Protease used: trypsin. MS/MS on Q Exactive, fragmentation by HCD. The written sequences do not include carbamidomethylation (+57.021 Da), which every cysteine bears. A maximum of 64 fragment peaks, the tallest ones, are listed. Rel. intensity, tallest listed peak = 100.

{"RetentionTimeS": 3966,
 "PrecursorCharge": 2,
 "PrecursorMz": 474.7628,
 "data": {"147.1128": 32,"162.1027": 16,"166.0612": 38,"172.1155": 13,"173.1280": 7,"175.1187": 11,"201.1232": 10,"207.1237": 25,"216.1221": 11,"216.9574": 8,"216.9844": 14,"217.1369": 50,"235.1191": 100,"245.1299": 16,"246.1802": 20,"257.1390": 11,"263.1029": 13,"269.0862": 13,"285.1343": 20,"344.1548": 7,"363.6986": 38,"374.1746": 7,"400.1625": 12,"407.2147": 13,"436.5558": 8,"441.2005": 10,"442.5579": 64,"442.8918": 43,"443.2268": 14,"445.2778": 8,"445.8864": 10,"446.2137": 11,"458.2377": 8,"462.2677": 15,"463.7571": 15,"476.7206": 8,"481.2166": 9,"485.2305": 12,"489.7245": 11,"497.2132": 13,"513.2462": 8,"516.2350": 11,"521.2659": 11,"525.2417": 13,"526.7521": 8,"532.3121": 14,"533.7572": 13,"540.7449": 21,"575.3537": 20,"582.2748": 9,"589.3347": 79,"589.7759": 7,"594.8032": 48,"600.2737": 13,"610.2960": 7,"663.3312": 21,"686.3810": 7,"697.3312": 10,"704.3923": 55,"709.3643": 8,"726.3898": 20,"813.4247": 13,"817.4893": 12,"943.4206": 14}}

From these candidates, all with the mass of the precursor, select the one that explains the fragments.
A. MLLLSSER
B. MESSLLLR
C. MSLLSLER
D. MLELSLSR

Chosen: D (MLELSLSR).

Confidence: 99%
Fragment assignments: y1 (175.1187), a2 (217.1369), b2 (245.1299), b3 (374.1746), y4 (462.2677), y5 (575.3537), y6-H2O (686.3810), y6 (704.3923), y7 (817.4893)